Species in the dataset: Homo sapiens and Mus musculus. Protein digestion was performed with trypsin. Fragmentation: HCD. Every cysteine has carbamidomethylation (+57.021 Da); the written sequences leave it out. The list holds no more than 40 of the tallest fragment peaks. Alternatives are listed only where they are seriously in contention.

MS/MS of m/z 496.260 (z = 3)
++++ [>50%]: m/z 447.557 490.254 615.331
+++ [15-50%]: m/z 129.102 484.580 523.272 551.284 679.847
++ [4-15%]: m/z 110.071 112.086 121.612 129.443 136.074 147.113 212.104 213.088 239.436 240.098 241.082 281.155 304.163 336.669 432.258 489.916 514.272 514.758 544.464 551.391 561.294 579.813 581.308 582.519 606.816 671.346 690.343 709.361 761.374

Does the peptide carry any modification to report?
No, none.

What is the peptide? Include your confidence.
QEALRQAEEERK - very high

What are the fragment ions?
490.254 [p-H2O+++], 615.331 [y10++], 129.102 [y1-H2O], 523.272 [y8++], 679.847 [y11++], 579.813 [y9++], 690.343 [y5], 561.294 [y4], 432.258 [y3], 514.758 [y8-NH3++], 761.374 [y6], 147.113 [y1], 606.816 [y10-NH3++], 671.346 [y11-NH3++], 241.082 [b2-NH3], 709.361 [b6-NH3], 240.098 [b2-H2O], 581.308 [b5-NH3], 281.155 [y4++], 336.669 [y5-H2O++], 112.086 [imm(R-NH3)], 514.272 [y8-H2O++]

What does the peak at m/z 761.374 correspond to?
The signal at m/z 761.374 is annotated y6: the last 6 residues (AEEERK), charge 1+.